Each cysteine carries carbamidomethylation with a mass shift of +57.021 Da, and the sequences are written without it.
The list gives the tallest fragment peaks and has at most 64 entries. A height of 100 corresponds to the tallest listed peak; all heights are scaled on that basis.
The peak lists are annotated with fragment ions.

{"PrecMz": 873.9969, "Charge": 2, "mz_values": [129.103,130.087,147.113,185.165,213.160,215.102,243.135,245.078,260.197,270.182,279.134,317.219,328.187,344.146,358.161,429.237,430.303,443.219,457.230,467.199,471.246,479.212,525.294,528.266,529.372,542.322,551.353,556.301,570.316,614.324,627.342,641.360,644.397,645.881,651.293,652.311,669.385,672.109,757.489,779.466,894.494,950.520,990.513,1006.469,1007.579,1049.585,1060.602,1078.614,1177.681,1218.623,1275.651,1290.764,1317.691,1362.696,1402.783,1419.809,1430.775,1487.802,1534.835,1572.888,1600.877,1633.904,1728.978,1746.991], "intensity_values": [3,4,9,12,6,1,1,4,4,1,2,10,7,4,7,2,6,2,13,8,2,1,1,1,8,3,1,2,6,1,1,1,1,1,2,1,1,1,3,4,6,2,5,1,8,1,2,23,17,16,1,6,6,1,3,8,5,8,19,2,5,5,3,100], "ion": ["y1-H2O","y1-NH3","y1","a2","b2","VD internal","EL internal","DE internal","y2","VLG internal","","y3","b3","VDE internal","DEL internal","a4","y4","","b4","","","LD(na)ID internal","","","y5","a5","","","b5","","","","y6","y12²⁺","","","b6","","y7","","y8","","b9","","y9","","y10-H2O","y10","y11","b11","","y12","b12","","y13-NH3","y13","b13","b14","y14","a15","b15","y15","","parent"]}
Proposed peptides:
1. LVDELVALDIDVLGIK with a sodium ion in place of a proton (+21.982 Da) (unlocalised) (90%)
Species: Sordaria macrospora | Precursor neutral mass: 1745.979 Da

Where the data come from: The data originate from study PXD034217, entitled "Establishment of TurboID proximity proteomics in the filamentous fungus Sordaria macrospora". Origin (species): Sordaria macrospora. Experimental condition: material: mycelium; medium: Sordaria Westergaard's medium with 50 nM biotin and 40 mg/L arginine; time: 4 days growth; treatment: biotin boost 10 µM, 30 min; extract: biotin affinity purification (Strep-Tactin). Digestion enzyme: trypsin. Measured on Q Exactive HF. The peak lists were processed by MaxQuant, which moves fragments of known charge to their 1+ m/z.